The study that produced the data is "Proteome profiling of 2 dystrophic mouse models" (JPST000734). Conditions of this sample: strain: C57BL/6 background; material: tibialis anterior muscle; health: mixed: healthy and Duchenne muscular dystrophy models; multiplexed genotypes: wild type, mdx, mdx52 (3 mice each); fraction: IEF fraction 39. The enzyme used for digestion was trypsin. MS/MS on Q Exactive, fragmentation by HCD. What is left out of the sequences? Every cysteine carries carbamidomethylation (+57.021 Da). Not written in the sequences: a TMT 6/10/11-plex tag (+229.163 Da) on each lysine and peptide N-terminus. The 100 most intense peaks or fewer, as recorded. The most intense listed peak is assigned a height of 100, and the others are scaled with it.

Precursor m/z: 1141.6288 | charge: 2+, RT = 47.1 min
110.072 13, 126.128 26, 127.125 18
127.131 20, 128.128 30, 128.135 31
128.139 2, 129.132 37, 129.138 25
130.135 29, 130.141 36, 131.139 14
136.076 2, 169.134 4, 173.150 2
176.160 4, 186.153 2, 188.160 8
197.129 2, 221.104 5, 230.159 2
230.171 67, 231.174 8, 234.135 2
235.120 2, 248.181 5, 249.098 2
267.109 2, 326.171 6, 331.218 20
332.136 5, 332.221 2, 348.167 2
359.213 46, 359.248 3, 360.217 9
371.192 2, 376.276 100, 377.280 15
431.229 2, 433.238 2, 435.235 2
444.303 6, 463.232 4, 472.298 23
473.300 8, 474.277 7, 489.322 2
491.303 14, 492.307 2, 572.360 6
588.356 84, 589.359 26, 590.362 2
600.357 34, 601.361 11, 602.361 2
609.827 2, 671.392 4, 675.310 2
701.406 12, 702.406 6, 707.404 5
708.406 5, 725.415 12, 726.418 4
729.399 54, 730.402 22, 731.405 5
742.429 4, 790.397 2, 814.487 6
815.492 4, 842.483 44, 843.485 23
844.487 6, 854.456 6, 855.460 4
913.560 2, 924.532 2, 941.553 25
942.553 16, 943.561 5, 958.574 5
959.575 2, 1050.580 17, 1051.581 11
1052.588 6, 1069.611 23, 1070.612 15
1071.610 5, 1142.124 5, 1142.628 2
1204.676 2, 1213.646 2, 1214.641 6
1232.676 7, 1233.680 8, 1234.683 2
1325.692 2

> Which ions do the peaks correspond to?
| m/z | ion |
|---|---|
| 376.276 | y1 |
| 491.303 | y2 |
| 588.356 | y3 |
| 725.415 | y4 |
| 854.456 | y5 |
| 1050.580 | y7 |
| 1213.646 | y8 |
| 359.213 | b1 |
| 472.298 | b2 |
| 600.357 | b3 |
| 729.399 | b4 |
| 842.483 | b5 |
| 941.553 | b6 |
| 1069.611 | b7 |
| 1232.676 | b8 |
| 359.248 | y1-17 |
| 474.277 | y2-17 |
| 707.404 | y4-18 |
| 924.532 | b6-17 |
| 331.218 | a1 |
| 444.303 | a2 |
| 572.360 | a3 |
| 701.406 | a4 |
| 814.487 | a5 |
| 913.560 | a6 |
| 1204.676 | a8 |
| 169.134 | internal-PV-28 |
| 197.129 | internal-PV |
| 235.120 | internal-HP |
| 249.098 | internal-EH-18 |
| 267.109 | internal-EH |
| 326.171 | internal-PVE |
| 371.192 | internal-LQE |
| 463.232 | internal-PVEH |
| 675.310 | internal-PVEHPD |
| 110.072 | imm(H) |
| 136.076 | imm(Y) |
| 230.171 | intact tag |
| 126.128 | reporter ion |
| 127.125 | reporter ion |
| 127.131 | reporter ion |
| 128.128 | reporter ion |
| 128.135 | reporter ion |
| 128.139 | reporter ion |
| 129.132 | reporter ion |
| 129.138 | reporter ion |
| 130.135 | reporter ion |
| 130.141 | reporter ion |
| 131.139 | reporter ion |
| 231.174 | intact tag M+1 |
| 332.221 | a1 M+1 |
| 360.217 | b1 M+1 |
| 377.280 | y1 M+1 |
| 473.300 | b2 M+1 |
| 492.307 | y2 M+1 |
| 589.359 | y3 M+1 |
| 590.362 | y3 M+2 |
| 601.361 | b3 M+1 |
| 602.361 | b3 M+2 |
| 702.406 | a4 M+1 |
| 708.406 | y4-18 M+1 |
| 726.418 | y4 M+1 |
| 730.402 | b4 M+1 |
| 731.405 | b4 M+2 |
| 815.492 | a5 M+1 |
| 843.485 | b5 M+1 |
| 844.487 | b5 M+2 |
| 855.460 | y5 M+1 |
| 942.553 | b6 M+1 |
| 943.561 | b6 M+2 |
| 1051.581 | y7 M+1 |
| 1052.588 | y7 M+2 |
| 1070.612 | b7 M+1 |
| 1071.610 | b7 M+2 |
| 1233.680 | b8 M+1 |
| 1234.683 | b8 M+2 |

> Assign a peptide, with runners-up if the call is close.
{"ELQELVQYPVEHPDK": "99%"}